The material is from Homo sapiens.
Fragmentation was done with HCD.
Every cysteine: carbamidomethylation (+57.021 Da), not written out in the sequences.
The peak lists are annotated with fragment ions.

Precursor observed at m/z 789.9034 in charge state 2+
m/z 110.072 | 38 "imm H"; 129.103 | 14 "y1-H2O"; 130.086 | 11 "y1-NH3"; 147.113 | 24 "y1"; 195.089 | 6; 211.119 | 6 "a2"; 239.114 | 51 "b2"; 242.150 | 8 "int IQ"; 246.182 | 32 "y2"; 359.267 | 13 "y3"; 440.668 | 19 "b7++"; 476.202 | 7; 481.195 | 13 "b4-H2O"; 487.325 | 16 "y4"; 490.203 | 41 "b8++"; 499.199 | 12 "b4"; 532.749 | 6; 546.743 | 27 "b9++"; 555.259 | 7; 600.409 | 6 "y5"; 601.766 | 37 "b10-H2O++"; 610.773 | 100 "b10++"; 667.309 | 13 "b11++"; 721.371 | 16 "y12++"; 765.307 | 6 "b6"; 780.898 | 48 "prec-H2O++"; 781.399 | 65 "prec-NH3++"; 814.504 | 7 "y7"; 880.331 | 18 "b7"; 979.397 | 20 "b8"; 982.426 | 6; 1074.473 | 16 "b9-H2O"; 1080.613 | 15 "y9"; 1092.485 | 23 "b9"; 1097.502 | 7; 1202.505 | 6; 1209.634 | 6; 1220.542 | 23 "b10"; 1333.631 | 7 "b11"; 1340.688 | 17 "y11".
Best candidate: HTMEHEDVIQIVK 99%
Mods: none
Chemical formula: C68H111N19O22S
Calculated monoisotopic mass: 1577.7872 Da
Intensity explained: 94%
Protein: Developmentally-regulated GTP-binding protein 2 (DRG2, P55039)
Protein's organism: Homo sapiens
Observed mass: 1577.792 Da